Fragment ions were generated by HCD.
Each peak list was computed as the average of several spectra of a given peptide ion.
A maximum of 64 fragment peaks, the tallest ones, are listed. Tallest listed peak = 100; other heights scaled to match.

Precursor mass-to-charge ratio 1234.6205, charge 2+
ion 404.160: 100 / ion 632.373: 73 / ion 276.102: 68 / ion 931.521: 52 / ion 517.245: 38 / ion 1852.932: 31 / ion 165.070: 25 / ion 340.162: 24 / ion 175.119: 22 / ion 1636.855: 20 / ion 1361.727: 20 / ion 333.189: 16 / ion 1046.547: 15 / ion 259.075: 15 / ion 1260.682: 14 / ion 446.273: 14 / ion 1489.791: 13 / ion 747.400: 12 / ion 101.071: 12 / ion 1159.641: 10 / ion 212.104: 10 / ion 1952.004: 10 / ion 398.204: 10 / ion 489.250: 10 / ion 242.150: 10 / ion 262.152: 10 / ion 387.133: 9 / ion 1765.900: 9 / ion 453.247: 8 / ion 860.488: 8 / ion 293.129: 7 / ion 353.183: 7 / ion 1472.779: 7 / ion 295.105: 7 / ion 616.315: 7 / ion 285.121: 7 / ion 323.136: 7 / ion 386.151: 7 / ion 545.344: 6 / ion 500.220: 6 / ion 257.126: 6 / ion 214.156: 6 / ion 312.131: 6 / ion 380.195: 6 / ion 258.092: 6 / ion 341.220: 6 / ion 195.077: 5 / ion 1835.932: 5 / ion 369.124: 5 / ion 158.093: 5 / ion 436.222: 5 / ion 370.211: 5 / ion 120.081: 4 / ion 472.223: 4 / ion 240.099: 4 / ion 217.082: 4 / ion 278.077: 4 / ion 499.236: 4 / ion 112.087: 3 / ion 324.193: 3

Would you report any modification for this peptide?
Yes; oxidation on M1.

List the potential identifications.
M(+15.99)QQLVSEFQTTLDALDSVIASR
Probability: 0.99

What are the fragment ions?
101.07 [Q immonium], 112.09 [R-NH3 immonium], 120.08 [F immonium], 158.09 [y1-NH3], 175.12 [y1], 212.10 [b2-CH4SO], 214.16 [int QL-CO], 217.08 [int SE], 242.15 [int QL], 257.13 [int QQ], 258.09 [b2-H2O], 259.08 [b2-NH3], 262.15 [y2], 276.10 [b2], 333.19 [y3], 340.16 [b3-CH4SO], 341.22 [int QLV], 370.21 [int QQL], 386.15 [b3-H2O], 387.13 [b3-NH3], 404.16 [b3], 446.27 [y4], 453.25 [b4-CH4SO], 489.25 [a4], 499.24 [b4-H2O], 500.22 [b4-NH3], 517.25 [b4], 545.34 [y5], 616.32 [b5], 632.37 [y6], 747.40 [y7], 860.49 [y8], 931.52 [y9], 1046.55 [y10], 1159.64 [y11], 1260.68 [y12], 1361.73 [y13], 1489.79 [y14], 1636.86 [y15], 1765.90 [y16], 1852.93 [y17], 1952.00 [y18]

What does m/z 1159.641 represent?
Peak at m/z 1159.641, assigned y11: the last 11 residues (LDALDSVIASR), charge 1+.

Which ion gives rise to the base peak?
m/z 404.160, ion b3, the first 3 residues (MQQ), charge 1+.

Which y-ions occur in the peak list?
y1, y2, y3, y4, y5, y6, y7, y8, y9, y10, y11, y12, y13, y14, y15, y16, y17 and y18.

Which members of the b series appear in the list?
b2, b3, b4 and b5.